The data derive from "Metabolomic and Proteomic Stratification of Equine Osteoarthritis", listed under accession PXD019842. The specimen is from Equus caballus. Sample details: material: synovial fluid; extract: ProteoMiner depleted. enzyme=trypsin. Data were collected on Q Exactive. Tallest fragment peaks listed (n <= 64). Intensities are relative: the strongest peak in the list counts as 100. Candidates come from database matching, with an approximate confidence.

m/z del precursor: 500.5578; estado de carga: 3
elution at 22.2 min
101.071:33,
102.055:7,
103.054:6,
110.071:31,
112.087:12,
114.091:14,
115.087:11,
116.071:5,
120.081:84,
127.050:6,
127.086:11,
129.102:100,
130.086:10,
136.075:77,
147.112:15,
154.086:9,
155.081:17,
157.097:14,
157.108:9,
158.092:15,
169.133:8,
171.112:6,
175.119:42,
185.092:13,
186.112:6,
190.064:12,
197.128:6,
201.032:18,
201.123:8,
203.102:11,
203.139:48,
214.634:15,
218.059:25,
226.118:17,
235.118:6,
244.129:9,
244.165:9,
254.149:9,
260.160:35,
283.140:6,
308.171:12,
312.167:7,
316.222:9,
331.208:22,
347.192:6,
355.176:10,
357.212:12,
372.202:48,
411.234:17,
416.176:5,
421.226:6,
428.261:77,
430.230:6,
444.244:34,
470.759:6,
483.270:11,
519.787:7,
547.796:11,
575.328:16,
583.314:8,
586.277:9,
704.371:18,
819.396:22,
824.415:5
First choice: GC[+57.0215]YGDKDEFPGVR, firm
Mods: carbamidomethylation on C2; Precursor error: +0.3 ppm; Matched intensity: 41%; Protein's organism: Equus caballus; Precursor neutral mass: 1498.652 Da; Peptide ends: one end was not made by the enzyme; Order not shown by the fragments: G1-C2, Y3-K6, G11-V12
Labelled peaks: 175.12 is y1; 331.21 is y3; 428.26 is y4; 214.63 is y4++; 575.33 is y5; 704.37 is y6; 819.40 is y7; 218.06 is b2; 157.11 is y1-H2O; 158.09 is y1-NH3; 411.23 is y4-NH3; 190.06 is a2; 254.15 is internal-PGV; 416.18 is internal-GDKD; 102.06 is imm E; 112.09 is imm R-NH3; 120.08 is imm F; 136.08 is imm Y